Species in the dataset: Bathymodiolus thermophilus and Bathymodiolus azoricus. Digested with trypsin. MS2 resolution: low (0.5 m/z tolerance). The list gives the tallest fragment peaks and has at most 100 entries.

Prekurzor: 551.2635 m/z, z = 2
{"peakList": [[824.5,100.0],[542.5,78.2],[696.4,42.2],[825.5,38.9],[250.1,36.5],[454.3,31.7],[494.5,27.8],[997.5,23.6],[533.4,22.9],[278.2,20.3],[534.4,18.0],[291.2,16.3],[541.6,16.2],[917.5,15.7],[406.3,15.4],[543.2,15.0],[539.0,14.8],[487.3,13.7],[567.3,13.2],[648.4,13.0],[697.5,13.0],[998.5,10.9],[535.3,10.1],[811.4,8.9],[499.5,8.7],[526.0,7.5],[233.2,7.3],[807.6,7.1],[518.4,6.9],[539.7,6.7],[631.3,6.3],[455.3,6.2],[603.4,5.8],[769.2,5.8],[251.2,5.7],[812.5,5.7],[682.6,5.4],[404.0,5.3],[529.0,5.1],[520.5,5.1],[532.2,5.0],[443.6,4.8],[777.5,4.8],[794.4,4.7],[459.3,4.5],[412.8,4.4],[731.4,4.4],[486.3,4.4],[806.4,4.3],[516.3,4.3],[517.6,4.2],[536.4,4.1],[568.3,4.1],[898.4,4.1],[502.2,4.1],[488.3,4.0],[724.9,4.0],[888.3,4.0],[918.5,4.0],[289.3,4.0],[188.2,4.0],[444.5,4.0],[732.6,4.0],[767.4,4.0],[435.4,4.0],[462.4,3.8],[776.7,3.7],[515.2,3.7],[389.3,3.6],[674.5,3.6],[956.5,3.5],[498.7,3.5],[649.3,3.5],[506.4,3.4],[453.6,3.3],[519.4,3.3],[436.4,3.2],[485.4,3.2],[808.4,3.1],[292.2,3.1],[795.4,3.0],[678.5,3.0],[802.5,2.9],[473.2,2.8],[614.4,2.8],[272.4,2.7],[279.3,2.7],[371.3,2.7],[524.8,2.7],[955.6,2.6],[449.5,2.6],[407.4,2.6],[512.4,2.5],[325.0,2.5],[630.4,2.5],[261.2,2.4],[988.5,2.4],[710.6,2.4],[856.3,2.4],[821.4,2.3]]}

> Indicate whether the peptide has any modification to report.
None.

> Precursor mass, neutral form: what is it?
Applying (m/z − 1.00728) × 2 yields 1100.512 Da.

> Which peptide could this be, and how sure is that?
NYQEIYSGK (99%)

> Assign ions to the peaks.
a2 (250.1); b2-17 (261.2); b2 (278.2); y3 (291.2); b3-17 (389.3); b3 (406.3); b3 13C (407.4); y4 (454.3); y4 13C (455.3); y8^2 (494.5); precursor-18^2 (542.5); y5 (567.3); y5 13C (568.3); b5-18 (630.4); b5 (648.4); b5 13C (649.3); y6 (696.4); y6 13C (697.5); b6-17 (794.4); b6-17 13C (795.4); y7-18 (806.4); b6 (811.4); b6 13C (812.5); y7 (824.5); y7 13C (825.5); b7 (898.4)

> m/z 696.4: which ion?
Assignment for m/z 696.4: y6, i.e. the last 6 residues (EIYSGK), charge 1+.

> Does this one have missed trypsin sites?
None present.

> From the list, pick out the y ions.
y3, y4, y5, y6, y7 and y8.